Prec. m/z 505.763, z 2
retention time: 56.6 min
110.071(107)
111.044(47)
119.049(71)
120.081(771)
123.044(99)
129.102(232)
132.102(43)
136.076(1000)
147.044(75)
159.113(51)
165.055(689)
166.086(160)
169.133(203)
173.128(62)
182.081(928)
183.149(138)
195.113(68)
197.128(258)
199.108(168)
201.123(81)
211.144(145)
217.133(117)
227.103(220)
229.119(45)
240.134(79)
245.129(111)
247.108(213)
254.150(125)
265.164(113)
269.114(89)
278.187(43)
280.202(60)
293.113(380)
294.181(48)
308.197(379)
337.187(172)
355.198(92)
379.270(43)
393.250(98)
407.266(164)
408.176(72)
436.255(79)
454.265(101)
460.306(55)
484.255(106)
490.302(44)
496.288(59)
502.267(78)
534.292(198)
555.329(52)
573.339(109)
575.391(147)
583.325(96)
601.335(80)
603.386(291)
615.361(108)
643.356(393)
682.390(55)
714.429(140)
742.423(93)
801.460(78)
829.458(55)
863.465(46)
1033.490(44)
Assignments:
- 182.081: y1
- 245.129: b2
- 502.267: b5
- 601.335: b6
- 293.113: y2-H2O
- 484.255: b5-H2O
- 583.325: b6-H2O
- 682.390: b7-H2O
- 217.133: a2
- 573.339: a6
- 254.150: internal-PVG
- 355.198: internal-PVGT
- 454.265: internal-PVGTV
- 120.081: imm F
- 136.076: imm Y
Suggested sequence: FPVGTVVEY (99%)
Matched intensity: 39%; Cleavages seen: 4 of 8; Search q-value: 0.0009; Organism: Homo sapiens; Stretches of unproven order: F1-P2, V3-T5, V7-E8

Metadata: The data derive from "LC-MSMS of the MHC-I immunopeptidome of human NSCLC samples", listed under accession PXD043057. Sample: Homo sapiens. Experimental condition: material: lung tumor tissue; clinical group: non-small cell lung carcinoma; extract: MHC class I immunoprecipitation (W6/32), eluted peptides. Note that the peptides were measured with no protease digestion. Measurements were performed with orbitrap as the instrument.